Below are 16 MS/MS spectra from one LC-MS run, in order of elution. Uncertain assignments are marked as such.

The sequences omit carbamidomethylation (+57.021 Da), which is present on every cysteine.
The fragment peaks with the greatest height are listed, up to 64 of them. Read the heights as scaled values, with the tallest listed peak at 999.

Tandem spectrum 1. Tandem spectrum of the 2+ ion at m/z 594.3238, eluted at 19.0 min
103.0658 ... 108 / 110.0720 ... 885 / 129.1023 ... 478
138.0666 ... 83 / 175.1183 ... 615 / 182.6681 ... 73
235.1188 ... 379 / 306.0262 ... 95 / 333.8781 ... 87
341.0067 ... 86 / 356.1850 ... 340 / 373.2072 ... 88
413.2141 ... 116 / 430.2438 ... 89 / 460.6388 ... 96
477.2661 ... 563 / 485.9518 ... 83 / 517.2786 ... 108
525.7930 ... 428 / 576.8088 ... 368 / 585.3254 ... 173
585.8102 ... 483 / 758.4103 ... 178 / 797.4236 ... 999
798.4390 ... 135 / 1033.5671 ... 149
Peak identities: 175.1183 = y1 +R; 430.2438 = y4 +PSA; 797.4236 = y8; 477.2661 = y9^2 +R; 525.7930 = y10^2 +P; 235.1188 = b2 +HP; 758.4103 = b7; 413.2141 = y4-NH3; 517.2786 = y10-NH3^2; 373.2072 = b3-H2O; 585.3254 = precursor-H2O^2; 585.8102 = precursor-NH3^2; 110.0720 = immonium H
Peptide: HPRPAAQPSAR - 0.99
Modifications: none
Elemental formula: C50H82N20O14
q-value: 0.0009
Taxon: Homo sapiens
Observed mass: 1186.633 Da
Residues whose order the peaks leave open: P4-Q7, P8-A10

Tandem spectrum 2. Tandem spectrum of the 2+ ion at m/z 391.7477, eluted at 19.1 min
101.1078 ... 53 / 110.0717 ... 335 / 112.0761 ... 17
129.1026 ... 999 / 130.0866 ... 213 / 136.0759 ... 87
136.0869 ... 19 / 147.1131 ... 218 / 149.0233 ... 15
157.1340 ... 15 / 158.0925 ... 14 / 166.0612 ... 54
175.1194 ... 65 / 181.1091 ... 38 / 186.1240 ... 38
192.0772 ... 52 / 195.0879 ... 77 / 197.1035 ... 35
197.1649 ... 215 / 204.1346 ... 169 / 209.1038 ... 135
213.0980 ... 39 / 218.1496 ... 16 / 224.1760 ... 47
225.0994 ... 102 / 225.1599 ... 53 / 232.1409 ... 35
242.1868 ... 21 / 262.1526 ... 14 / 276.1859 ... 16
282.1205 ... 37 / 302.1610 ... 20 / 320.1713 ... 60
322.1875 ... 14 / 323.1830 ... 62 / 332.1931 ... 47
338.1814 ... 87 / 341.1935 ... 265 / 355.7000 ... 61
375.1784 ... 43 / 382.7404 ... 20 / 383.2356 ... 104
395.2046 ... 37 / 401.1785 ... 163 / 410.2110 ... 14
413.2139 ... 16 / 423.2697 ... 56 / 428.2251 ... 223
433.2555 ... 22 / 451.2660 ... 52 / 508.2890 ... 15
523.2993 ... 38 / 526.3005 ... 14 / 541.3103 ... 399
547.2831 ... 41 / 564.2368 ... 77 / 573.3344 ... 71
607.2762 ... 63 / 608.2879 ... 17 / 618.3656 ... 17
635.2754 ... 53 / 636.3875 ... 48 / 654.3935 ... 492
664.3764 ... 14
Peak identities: 147.1131 = y1 +K; 204.1346 = y2 +G; 341.1935 = y3 +H; 428.2251 = y4 +S; 541.3103 = y5 +L; 654.3935 = y6 +L; 242.1868 = b2 +KL; 636.3875 = b6; 129.1026 = y1-H2O; 130.0866 = y1-NH3; 186.1240 = y2-H2O; 323.1830 = y3-H2O; 410.2110 = y4-H2O; 523.2993 = y5-H2O; 262.1526 = y5-H2O^2; 224.1760 = b2-H2O; 225.1599 = b2-NH3; 101.1078 = a1; 382.7404 = precursor-H2O^2; 383.2356 = precursor-NH3^2; 195.0879 = internal-HG; 197.1035 = internal-SH-CO; 225.0994 = internal-SH; 282.1205 = internal-SHG; 320.1713 = internal-LSH-H2O; 338.1814 = internal-LSH; 395.2046 = internal-LSHG; 451.2660 = internal-LLSH; 110.0717 = immonium H
Peptide: KLLSHGK - 0.99
Modifications: none
Elemental formula: C35H63N11O9
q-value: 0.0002
Taxon: Homo sapiens
Observed mass: 781.481 Da
Residues whose order the peaks leave open: none

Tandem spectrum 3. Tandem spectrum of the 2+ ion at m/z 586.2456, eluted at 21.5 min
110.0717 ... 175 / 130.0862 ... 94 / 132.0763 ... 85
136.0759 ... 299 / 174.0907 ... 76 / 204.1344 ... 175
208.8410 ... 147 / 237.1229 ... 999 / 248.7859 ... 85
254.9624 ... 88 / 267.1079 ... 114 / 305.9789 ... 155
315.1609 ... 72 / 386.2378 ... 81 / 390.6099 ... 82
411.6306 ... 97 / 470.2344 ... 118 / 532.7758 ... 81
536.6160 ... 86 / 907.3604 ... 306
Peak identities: 204.1344 = y2 +GK; 470.2344 = y4 +HE; 907.3604 = y7 +NCY; 130.0862 = y1-NH3; 315.1609 = y3-H2O; 237.1229 = a2; 267.1079 = internal-HE; 110.0717 = immonium H; 136.0759 = immonium Y
Peptide: TYNCYHEGK - 0.90
Modifications: only the fixed ones
Elemental formula: C50H70N14O17S
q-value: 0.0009
Taxon: Homo sapiens
Observed mass: 1170.477 Da
Residues whose order the peaks leave open: T1-Y2, N3-Y5, H6-E7, G8-K9

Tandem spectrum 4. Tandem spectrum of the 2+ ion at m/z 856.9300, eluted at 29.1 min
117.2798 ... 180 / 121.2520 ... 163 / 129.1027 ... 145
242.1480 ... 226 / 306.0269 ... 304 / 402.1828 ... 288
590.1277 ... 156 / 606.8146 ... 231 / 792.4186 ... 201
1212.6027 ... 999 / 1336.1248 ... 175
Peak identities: 1212.6027 = y10; 606.8146 = y10^2; 242.1480 = b2 +IQ; 402.1828 = b3 +C
Peptide: IQCVPKEPHSFQSR - 0.60
Observed mass: 1711.845 Da

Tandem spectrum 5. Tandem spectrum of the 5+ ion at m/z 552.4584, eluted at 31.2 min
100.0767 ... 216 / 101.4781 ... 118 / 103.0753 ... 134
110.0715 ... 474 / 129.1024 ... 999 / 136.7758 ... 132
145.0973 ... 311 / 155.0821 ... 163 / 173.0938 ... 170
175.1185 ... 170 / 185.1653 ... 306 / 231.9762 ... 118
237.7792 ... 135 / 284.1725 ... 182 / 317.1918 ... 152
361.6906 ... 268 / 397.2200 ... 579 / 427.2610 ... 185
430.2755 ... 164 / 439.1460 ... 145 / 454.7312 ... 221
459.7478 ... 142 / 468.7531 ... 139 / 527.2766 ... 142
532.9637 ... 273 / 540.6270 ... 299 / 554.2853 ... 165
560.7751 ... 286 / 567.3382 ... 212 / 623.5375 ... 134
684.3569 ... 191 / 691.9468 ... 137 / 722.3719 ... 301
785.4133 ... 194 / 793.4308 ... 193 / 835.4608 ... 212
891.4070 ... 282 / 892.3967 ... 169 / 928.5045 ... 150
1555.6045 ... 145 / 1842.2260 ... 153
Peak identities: 175.1185 = y1 +R; 317.1918 = y3 +AA; 430.2755 = y4 +L; 567.3382 = y5 +H; 284.1725 = y5^2; 793.4308 = y7 +PE; 397.2200 = y7^2; 454.7312 = y8^2 +D; 560.7751 = y10^2 +PD; 173.0938 = b2 +AT; 892.3967 = y15-H2O^2; 155.0821 = b2-H2O; 145.0973 = a2; 110.0715 = immonium H
Peptide: ATAEKVNQDM(+15.99)CM(+15.99)KVPDDPEHLAAR - 0.90
Modifications: oxidation on M10 and oxidation on M12
Elemental formula: C112H184N34O41S3
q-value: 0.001
Taxon: Homo sapiens
Observed mass: 2757.256 Da
Residues whose order the peaks leave open: A1-T2, A3-V14, P15-D16, P18-E19

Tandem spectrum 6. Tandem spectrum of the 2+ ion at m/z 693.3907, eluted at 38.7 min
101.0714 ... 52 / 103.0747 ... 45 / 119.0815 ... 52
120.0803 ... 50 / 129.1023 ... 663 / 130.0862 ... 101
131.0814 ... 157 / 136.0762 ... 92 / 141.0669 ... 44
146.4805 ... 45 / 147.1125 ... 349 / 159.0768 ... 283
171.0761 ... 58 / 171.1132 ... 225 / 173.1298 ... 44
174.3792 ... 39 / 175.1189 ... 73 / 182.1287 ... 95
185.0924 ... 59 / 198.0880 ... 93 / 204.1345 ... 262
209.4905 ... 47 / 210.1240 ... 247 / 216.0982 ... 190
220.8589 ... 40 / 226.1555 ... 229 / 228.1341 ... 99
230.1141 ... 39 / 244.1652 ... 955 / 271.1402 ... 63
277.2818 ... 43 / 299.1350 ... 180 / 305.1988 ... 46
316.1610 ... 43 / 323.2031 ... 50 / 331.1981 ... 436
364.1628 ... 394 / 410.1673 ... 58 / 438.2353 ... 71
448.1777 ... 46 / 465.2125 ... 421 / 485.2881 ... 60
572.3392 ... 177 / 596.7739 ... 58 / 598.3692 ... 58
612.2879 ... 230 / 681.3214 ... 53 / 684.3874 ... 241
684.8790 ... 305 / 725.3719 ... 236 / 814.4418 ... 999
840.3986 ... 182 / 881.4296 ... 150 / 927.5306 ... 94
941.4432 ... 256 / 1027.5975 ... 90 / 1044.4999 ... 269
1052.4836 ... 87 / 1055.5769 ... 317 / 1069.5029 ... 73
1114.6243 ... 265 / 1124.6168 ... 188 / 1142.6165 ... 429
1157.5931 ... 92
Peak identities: 147.1125 = y1 +K; 244.1652 = y2 +P; 331.1981 = y3 +S; 572.3392 = y5 +LQ; 485.2881 = b4; 598.3692 = b5 +L; 814.4418 = b7 +TD; 927.5306 = b8 +L; 1055.5769 = b9 +Q; 1142.6165 = b10 +S; 129.1023 = y1-H2O; 130.0862 = y1-NH3; 226.1555 = y2-H2O; 1124.6168 = b10-H2O; 1114.6243 = a10; 684.3874 = precursor-H2O^2; 684.8790 = precursor-NH3^2; 185.0924 = internal-SP; 198.0880 = internal-QS-H2O; 216.0982 = internal-QS; 228.1341 = internal-NL; 101.0714 = immonium Q
Peptide: RNLTLTDLQSPK - 0.99
Modifications: none
Elemental formula: C59H104N18O20
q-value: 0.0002
Taxon: Homo sapiens
Observed mass: 1384.767 Da
Residues whose order the peaks leave open: R1-T4, T6-D7

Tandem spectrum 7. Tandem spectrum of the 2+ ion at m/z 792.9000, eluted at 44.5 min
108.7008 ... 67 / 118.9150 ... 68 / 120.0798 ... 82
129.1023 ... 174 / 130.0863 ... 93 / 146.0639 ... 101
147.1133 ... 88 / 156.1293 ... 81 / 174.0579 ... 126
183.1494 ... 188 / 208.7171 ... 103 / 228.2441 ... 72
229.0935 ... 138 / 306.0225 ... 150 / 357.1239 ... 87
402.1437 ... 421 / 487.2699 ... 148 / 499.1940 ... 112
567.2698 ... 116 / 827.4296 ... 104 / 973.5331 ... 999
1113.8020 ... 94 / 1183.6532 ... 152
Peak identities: 147.1133 = y1 +K; 973.5331 = y9; 487.2699 = y9^2; 1183.6532 = y11 +PI; 174.0579 = b1 +(+42.01)-M; 402.1437 = b3 +NN; 499.1940 = b4 +P; 129.1023 = y1-H2O; 130.0863 = y1-NH3; 146.0639 = a1; 229.0935 = internal-NN
Peptide: (+42.01)-MNNPIPSNLKSEAK - 0.90
Modifications: acetylation on the N-terminus
Elemental formula: C67H113N19O23S
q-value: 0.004
Taxon: Homo sapiens
Observed mass: 1583.785 Da
Residues whose order the peaks leave open: P6-A13

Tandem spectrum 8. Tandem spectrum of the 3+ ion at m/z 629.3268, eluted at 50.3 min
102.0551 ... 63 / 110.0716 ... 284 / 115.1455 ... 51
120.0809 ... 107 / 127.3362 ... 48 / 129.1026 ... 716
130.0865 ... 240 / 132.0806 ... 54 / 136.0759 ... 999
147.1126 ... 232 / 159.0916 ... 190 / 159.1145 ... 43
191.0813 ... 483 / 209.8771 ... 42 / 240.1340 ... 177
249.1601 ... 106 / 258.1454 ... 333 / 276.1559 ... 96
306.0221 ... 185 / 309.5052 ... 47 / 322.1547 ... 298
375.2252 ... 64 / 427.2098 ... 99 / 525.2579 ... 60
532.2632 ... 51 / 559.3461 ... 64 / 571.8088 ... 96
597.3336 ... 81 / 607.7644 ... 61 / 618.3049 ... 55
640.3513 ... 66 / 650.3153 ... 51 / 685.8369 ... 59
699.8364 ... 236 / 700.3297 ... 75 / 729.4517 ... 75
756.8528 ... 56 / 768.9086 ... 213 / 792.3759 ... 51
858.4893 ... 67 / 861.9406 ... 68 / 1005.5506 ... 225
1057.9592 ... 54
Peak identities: 147.1126 = y1 +K; 276.1559 = y2 +E; 375.2252 = y3 +V; 559.3461 = y5 +AL; 729.4517 = y7 +GI; 858.4893 = y8 +E; 1005.5506 = y9 +F; 571.8088 = y10^2 +H; 640.3513 = y11^2 +H; 768.9086 = y13^2 +KE; 861.9406 = y14^2 +W; 607.7644 = b9^2; 699.8364 = b11^2 +IA; 129.1026 = y1-H2O; 130.0865 = y1-NH3; 258.1454 = y2-H2O; 322.1547 = a2; 532.2632 = internal-KEHH; 102.0551 = immonium E; 110.0716 = immonium H; 120.0809 = immonium F; 136.0759 = immonium Y; 159.0916 = immonium W
Peptide: YWKEHHFEGIALVEK - 0.99
Modifications: none
Elemental formula: C90H128N22O23
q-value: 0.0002
Taxon: Homo sapiens
Observed mass: 1884.959 Da
Residues whose order the peaks leave open: K3-E4

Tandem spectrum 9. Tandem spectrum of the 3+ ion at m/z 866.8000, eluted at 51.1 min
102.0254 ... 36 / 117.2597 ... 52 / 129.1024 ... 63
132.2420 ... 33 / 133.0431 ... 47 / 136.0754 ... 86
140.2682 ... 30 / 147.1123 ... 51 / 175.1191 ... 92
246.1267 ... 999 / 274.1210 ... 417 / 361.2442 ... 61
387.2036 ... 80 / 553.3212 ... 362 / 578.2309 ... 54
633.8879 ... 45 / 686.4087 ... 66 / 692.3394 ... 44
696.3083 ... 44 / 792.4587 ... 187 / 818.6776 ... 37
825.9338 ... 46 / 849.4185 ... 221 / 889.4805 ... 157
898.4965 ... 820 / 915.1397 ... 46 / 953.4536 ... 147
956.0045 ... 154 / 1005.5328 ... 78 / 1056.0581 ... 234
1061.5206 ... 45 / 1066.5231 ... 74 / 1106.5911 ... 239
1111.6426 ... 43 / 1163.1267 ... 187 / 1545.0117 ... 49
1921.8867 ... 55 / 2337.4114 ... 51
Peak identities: 147.1123 = y1 +K; 361.2442 = y3 +TL; 686.4087 = y6 +PLD; 792.4587 = y14^2; 898.4965 = y16^2 +PD; 956.0045 = y17^2 +D; 1056.0581 = y19^2 +TV; 1106.5911 = y20^2 +T; 1163.1267 = y21^2 +L; 274.1210 = b2 +CI; 387.2036 = b3 +L; 1005.5328 = b18^2; 129.1024 = y1-H2O; 889.4805 = y16-H2O^2; 133.0431 = a1; 246.1267 = a2
Peptide: CILTTVDPDTGVIDRKQPLDTLK - 0.90
Modifications: only the fixed ones
Elemental formula: C112H192N30O38S
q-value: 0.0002
Taxon: Homo sapiens
Observed mass: 2597.378 Da
Residues whose order the peaks leave open: C1-I2, T5-V6, P8-D9, T10-Q17, L19-D20, T21-L22

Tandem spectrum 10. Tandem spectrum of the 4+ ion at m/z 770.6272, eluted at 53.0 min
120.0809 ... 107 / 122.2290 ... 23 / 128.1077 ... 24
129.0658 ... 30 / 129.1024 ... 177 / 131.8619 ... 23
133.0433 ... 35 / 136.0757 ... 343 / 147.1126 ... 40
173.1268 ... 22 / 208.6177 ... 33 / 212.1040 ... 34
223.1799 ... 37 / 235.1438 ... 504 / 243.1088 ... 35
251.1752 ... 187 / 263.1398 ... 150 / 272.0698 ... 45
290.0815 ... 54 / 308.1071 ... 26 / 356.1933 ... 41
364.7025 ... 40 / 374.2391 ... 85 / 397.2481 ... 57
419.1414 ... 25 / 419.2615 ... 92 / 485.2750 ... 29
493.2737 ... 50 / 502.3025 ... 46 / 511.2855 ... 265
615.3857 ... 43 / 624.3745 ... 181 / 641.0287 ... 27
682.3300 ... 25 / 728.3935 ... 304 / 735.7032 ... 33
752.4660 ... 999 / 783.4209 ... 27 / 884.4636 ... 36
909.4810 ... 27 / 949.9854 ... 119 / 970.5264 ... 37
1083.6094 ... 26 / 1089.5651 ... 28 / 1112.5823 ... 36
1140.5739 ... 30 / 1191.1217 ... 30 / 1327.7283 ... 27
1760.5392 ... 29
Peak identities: 147.1126 = y1 +K; 419.2615 = y4 +SGK; 728.3935 = y7 +PPD; 364.7025 = y7^2; 970.5264 = y9 +NK; 1083.6094 = y10 +I; 1327.7283 = y12 +ML; 783.4209 = y14^2 +HT; 884.4636 = y16^2 +AM; 949.9854 = y17^2 +M; 1140.5739 = y21^2; 1191.1217 = y22^2 +T; 263.1398 = b2 +YV; 129.1024 = y1-H2O; 356.1933 = y7-NH3^2; 235.1438 = a2; 212.1040 = internal-PN; 272.0698 = internal-EC-H2O; 290.0815 = internal-EC; 308.1071 = internal-CF; 120.0809 = immonium F; 133.0433 = immonium C(cam); 136.0757 = immonium Y
Peptide: YVECFTGPNIMAMHTMLINKPPDSGKK - 0.90
Modifications: only the fixed ones
Elemental formula: C135H215N35O39S4
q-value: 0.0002
Taxon: Homo sapiens
Observed mass: 3078.480 Da
Residues whose order the peaks leave open: Y1-V2, E3-F5, G7-I10, A12-M13, H14-T15, M16-L17, N19-K20, P21-D23, S24-K26

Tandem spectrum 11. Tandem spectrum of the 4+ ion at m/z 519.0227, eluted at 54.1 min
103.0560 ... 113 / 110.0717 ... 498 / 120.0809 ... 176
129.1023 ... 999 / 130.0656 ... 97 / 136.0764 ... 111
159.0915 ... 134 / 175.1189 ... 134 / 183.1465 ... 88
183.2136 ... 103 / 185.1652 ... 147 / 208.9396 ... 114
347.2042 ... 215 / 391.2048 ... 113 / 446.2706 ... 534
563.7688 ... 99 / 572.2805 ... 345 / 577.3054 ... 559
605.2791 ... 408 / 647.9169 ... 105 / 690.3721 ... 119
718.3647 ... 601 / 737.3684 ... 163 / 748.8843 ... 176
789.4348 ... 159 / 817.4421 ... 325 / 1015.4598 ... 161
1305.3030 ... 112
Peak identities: 175.1189 = y1 +R; 347.2042 = y3 +TA; 446.2706 = y4 +V; 577.3054 = y5 +M; 1015.4598 = y9; 572.2805 = y10^2 +K; 605.2791 = b4; 718.3647 = b5 +L; 817.4421 = b6 +V; 748.8843 = b12^2; 563.7688 = y10-NH3^2; 391.2048 = a3; 690.3721 = a5; 789.4348 = a6; 110.0717 = immonium H; 120.0809 = immonium F; 159.0915 = immonium W
Peptide: DRFWLVIKEDGHMVTAR - 0.99
Modifications: none
Elemental formula: C93H145N27O25S
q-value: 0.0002
Taxon: Homo sapiens
Observed mass: 2072.062 Da
Residues whose order the peaks leave open: D1-W4, E9-H12, T15-A16

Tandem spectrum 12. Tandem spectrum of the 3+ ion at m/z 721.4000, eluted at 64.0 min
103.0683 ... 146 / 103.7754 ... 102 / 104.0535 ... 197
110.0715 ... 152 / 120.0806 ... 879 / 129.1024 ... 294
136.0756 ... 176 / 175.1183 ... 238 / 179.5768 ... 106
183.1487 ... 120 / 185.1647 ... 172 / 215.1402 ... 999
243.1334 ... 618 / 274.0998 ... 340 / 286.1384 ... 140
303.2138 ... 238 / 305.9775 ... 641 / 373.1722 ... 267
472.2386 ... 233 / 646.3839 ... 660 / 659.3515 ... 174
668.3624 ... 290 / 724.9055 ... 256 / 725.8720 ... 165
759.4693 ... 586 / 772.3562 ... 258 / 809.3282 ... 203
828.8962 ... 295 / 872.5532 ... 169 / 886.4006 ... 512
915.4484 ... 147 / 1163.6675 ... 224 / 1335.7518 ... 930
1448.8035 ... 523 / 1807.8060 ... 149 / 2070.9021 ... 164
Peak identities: 175.1183 = y1 +R; 303.2138 = y2 +K; 646.3839 = y5 +TLE; 759.4693 = y6 +I; 872.5532 = y7 +L; 1163.6675 = y10 +GSF; 668.3624 = y12^2 +GD; 1448.8035 = y13 +I; 724.9055 = y13^2; 243.1334 = b2 +LE; 659.3515 = y12-H2O^2; 215.1402 = a2; 274.0998 = internal-ESG; 286.1384 = internal-GEV; 373.1722 = internal-SGEV; 120.0806 = immonium F
Peptide: LESGEVVIGDGSFLITLEKR - 0.90
Modifications: none
Elemental formula: C96H160N24O32
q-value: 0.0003
Taxon: Homo sapiens
Observed mass: 2161.178 Da
Residues whose order the peaks leave open: L1-E2, S3-V7, G9-D10, G11-F13, T16-E18

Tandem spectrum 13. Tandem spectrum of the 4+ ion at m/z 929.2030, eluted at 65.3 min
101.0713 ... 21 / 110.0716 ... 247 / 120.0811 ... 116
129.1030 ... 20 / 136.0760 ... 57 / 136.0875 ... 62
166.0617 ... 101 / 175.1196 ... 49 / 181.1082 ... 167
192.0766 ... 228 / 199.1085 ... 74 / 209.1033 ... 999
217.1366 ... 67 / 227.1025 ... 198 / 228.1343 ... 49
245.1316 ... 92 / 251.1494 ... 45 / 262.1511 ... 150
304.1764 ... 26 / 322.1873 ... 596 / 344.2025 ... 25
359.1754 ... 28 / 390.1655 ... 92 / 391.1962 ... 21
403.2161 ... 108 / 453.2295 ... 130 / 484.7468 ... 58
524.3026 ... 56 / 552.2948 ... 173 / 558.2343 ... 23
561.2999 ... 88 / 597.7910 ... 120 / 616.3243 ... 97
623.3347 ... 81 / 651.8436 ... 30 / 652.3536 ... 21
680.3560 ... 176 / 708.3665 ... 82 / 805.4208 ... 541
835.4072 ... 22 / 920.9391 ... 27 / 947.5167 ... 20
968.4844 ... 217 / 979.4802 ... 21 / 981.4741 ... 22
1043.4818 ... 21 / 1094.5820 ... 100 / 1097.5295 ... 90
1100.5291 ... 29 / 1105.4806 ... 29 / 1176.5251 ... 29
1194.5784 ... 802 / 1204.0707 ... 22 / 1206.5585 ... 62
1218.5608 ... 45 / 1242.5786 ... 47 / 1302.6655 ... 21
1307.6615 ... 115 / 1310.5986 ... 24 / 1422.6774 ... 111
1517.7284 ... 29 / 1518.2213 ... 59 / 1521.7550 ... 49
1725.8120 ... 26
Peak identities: 175.1196 = y1 +R; 262.1511 = y2 +S; 391.1962 = y3 +E; 561.2999 = y5 +GL; 708.3665 = y6 +F; 805.4208 = y7 +P; 403.2161 = y7^2; 968.4844 = y8 +Y; 484.7468 = y8^2; 1097.5295 = y9 +E; 1194.5784 = y10 +P; 597.7910 = y10^2; 1307.6615 = y11 +L; 1422.6774 = y12 +D; 1521.7550 = y13 +V; 1100.5291 = y19^2; 1206.5585 = y21^2 +PD; 1310.5986 = y23^2 +HA; 1517.7284 = y27^2; 209.1033 = b2 +AH; 322.1873 = b3 +L; 453.2295 = b4 +M; 552.2948 = b5 +V; 680.3560 = b6 +Q; 947.5167 = b9 +PLG; 1094.5820 = b10 +F; 616.3243 = b11^2 +H; 1302.6655 = b12 +A; 651.8436 = b12^2; 1204.0707 = b22^2; 304.1764 = b3-H2O; 181.1082 = a2; 524.3026 = a5; 199.1085 = internal-PE-CO; 217.1366 = internal-LM-CO; 227.1025 = internal-PE; 228.1343 = internal-VQ; 245.1316 = internal-LM; 251.1494 = internal-HL; 344.2025 = internal-LMV; 359.1754 = internal-MVQ; 390.1655 = internal-PEY; 558.2343 = internal-PDCGK; 623.3347 = internal-PLGFHA; 101.0713 = immonium Q; 110.0716 = immonium H; 120.0811 = immonium F; 136.0760 = immonium Y; 1518.2213 = y27^2 iso1
Peptide: AHLMVQPLGFHAPDCGKEGFVDLPEYPFGLESR - 0.99
Modifications: only the fixed ones
Elemental formula: C169H249N43O48S2
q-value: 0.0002
Taxon: Homo sapiens
Observed mass: 3712.783 Da
Residues whose order the peaks leave open: A1-H2, P7-G9, P13-D14, C15-F20, G29-L30

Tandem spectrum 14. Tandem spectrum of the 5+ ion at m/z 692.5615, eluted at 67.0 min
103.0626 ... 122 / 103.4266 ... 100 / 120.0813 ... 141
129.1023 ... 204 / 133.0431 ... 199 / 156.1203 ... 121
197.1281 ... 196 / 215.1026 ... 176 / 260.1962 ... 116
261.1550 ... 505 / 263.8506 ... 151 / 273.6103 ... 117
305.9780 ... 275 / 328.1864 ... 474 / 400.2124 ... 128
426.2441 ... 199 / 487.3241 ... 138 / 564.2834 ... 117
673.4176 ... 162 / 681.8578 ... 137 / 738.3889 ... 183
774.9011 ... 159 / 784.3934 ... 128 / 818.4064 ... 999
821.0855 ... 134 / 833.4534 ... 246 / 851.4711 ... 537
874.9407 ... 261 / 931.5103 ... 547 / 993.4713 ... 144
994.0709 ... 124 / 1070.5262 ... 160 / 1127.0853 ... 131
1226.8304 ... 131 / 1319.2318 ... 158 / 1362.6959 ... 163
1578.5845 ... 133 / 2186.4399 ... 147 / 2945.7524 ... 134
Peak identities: 261.1550 = y2 +NK; 487.3241 = y4 +LI; 673.4176 = y6 +SV; 833.4534 = y7 +C; 993.4713 = y8 +C; 738.3889 = b6; 851.4711 = b7 +I; 426.2441 = b7^2; 129.1023 = y1-H2O; 931.5103 = b8-NH3; 133.0431 = immonium C(cam)
Peptide: LKDHMLIPVSM(+15.99)SELEKVDGLLTCCSVLINK - 0.60
Observed mass: 3457.771 Da

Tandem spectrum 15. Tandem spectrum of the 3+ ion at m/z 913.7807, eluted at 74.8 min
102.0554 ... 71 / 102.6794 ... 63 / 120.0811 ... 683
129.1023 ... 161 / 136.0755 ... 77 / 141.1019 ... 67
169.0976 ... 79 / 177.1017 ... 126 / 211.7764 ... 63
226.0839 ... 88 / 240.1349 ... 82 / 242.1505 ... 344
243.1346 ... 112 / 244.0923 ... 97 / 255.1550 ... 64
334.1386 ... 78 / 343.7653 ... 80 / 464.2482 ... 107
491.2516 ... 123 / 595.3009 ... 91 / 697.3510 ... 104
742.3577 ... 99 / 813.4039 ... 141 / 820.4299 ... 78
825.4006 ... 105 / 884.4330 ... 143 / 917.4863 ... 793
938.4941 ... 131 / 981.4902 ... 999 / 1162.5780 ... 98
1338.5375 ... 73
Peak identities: 464.2482 = y4; 595.3009 = y5 +M; 742.3577 = y6 +F; 813.4039 = y7 +A; 884.4330 = y8 +A; 981.4902 = y9 +P; 491.2516 = y9^2; 242.1505 = b2 +IQ; 825.4006 = b6; 938.4941 = b7 +I; 129.1023 = y1-H2O; 917.4863 = y9-CH4SO; 1162.5780 = y11-CH4SO; 141.1019 = internal-PA-CO; 169.0976 = internal-PA; 226.0839 = internal-EN-H2O; 240.1349 = internal-PAA; 243.1346 = internal-IE; 244.0923 = internal-EN; 334.1386 = internal-EGF; 102.0554 = immonium E; 120.0811 = immonium F; 136.0755 = immonium Y
Peptide: IQYKEYIIEGFENMPAAFMGM(+15.99)LK - 0.75; else IQYKEYIIEGFENMPAAFM(+15.99)GMLK - 0.15
Taxon: Homo sapiens
Observed mass: 2738.320 Da

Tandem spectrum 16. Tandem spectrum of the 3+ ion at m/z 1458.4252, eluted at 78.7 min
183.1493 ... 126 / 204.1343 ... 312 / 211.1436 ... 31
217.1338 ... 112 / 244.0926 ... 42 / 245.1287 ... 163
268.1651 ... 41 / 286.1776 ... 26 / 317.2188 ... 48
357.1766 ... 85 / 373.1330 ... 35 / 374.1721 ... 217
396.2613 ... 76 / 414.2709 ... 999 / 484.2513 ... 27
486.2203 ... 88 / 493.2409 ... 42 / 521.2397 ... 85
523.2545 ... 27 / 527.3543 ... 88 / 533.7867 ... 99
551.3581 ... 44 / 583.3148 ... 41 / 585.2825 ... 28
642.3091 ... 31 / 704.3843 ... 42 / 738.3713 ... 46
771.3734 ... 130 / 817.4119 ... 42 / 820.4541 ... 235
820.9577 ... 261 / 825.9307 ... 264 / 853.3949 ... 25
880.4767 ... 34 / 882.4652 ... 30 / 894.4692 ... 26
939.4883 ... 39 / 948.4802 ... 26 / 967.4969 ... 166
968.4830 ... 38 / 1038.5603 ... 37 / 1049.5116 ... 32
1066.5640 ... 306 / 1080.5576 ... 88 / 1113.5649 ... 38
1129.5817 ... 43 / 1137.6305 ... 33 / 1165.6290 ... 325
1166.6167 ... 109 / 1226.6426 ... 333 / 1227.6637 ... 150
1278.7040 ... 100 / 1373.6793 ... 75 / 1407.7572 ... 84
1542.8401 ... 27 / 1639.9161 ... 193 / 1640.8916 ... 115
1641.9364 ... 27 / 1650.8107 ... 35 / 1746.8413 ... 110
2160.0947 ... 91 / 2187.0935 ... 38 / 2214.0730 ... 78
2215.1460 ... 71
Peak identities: 204.1343 = y2 +GK; 317.2188 = y3 +I; 414.2709 = y4 +P; 527.3543 = y5 +I; 1542.8401 = y14; 1639.9161 = y15 +P; 820.4541 = y15^2; 1080.5576 = y19^2; 771.3734 = b7; 967.4969 = b9 +PV; 484.2513 = b9^2; 1066.5640 = b10 +V; 533.7867 = b10^2; 1165.6290 = b11 +V; 583.3148 = b11^2; 1278.7040 = b12 +L; 1407.7572 = b13 +E; 704.3843 = b13^2; 825.9307 = b15^2 +NE; 882.4652 = b16^2 +L; 396.2613 = y4-H2O; 817.4119 = b15-NH3^2; 939.4883 = b17-NH3^2; 1049.5116 = b19-NH3^2; 1137.6305 = a11; 183.1493 = internal-IP-CO; 211.1436 = internal-IP; 217.1338 = internal-PF-CO; 244.0926 = internal-EN; 245.1287 = internal-PF; 268.1651 = internal-PIG; 357.1766 = internal-LEN; 373.1330 = internal-ENE; 374.1721 = internal-ELM; 486.2203 = internal-LENE; 521.2397 = internal-PFEF; 523.2545 = internal-PPEAQ; 820.9577 = y15^2 iso1
Peptide: SAIRDNNPVVVLENELMYGVPFEFPPEAQSKDFLIPIGK - 0.90
Modifications: none
Elemental formula: C201H310N48O59S
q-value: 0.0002
Taxon: Homo sapiens
Observed mass: 4372.254 Da
Residues whose order the peaks leave open: S1-N7, P8-V9, N14-E15, M17-V20, P21-F24, P26-L34, G38-K39

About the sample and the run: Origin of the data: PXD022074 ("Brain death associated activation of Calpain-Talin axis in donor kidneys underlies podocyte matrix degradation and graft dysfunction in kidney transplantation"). Material from Homo sapiens was analysed. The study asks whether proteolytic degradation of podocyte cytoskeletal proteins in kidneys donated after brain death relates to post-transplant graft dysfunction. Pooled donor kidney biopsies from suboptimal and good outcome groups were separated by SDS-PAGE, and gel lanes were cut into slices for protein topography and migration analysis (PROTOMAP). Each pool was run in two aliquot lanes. Recorded for this sample: run type: fraction series; material: kidney cortex biopsy, pooled; fraction: gel slice 16. Digestion: trypsin. The data come from Q Exactive HF.